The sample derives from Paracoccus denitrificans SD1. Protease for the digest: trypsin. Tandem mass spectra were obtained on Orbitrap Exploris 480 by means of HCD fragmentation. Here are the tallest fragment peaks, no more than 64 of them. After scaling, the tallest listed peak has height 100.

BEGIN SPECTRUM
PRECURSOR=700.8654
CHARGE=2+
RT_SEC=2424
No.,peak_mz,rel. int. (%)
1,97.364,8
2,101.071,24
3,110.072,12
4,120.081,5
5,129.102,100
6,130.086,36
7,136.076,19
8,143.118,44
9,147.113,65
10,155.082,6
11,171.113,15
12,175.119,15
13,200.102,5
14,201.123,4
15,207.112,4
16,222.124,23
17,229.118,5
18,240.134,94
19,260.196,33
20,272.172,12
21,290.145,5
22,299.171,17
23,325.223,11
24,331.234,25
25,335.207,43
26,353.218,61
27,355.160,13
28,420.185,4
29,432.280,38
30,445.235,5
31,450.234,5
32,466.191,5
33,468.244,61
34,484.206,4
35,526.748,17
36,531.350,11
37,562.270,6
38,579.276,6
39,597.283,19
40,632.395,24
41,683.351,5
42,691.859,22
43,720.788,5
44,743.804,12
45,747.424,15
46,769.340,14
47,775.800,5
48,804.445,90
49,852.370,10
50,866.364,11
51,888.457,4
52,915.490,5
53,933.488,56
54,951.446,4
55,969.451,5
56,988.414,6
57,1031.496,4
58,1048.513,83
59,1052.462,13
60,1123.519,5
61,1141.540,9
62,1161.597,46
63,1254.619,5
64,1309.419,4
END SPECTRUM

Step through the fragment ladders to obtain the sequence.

Charge 2+ and m/z 700.8654 put the neutral mass of the precursor at 1399.716 Da.

Series: y; read from: C-terminus; start: water plus a proton (19.018):
y1 147.113: +128.095 = K
y2 260.196: +113.083 = L/I
y3 331.234: +71.038 = A
y4 432.280: +101.046 = T
y5 531.350: +99.070 = V
y6 632.395: +101.045 = T
y7 747.424: +115.029 = D
y8 804.445: +57.021 = G
y9 933.488: +129.043 = E
y10 1048.513: +115.025 = D
y11 1161.597: +113.084 = L/I
Last y ion to MH+: 239.13 = residues left unassigned

Starting from a proton (1.007), the b series reads from the N-terminus:
b? 240.134: +239.127 = residues left unassigned
b? 353.218: +113.084 = L/I
b? 468.244: +115.026 = D
b? 597.283: +129.039 = E
b? 769.340: +172.057 = a gap (could be D + G, in either order)
b? 969.451: +200.111 = a gap (could be L/I + S, or T + V, in either order)
b? 1141.540: +172.089 = a gap (could be A + T, in either order)
b? 1254.619: +113.079 = L/I
Subtracting water and the last b ion from MH+: 128.09 = K

From these steps alone: <239.127>LDEGDTVTALK. L stands for leucine or isoleucine, which have the same mass.

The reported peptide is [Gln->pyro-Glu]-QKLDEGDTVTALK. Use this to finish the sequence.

239.127: [Gln->pyro-Glu]-QK, 239.127 by calculation
The peptide's calculated mass is 1399.719 Da.

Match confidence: very high, 99%
Assigned peaks: 101.071 [imm(Q)], 129.102 [y(1)-H2O], 130.086 [y(1)-NH3], 147.113 [y(1)], 201.123 [internal TV], 222.124 [b(2)-H2O], 229.118 [internal LD], 240.134 [b(2)], 260.196 [y(2)], 325.223 [a(3)], 331.234 [y(3)], 335.207 [b(3)-H2O], 353.218 [b(3)], 432.280 [y(4)], 450.234 [b(4)-H2O], 468.244 [b(4)], 526.748 [b(10)-H2O++], 531.350 [y(5)], 562.270 [b(11)-H2O++], 579.276 [b(5)-H2O], 597.283 [b(5)], 632.395 [y(6)], 691.859 [p-H2O++], 747.424 [y(7)], 769.340 [b(7)], 804.445 [y(8)], 852.370 [b(8)-H2O], 933.488 [y(9)], 951.446 [b(9)-H2O], 969.451 [b(9)], 1031.496 [y(10)-NH3], 1048.513 [y(10)], 1123.519 [b(11)-H2O], 1141.540 [b(11)], 1161.597 [y(11)], 1254.619 [b(12)]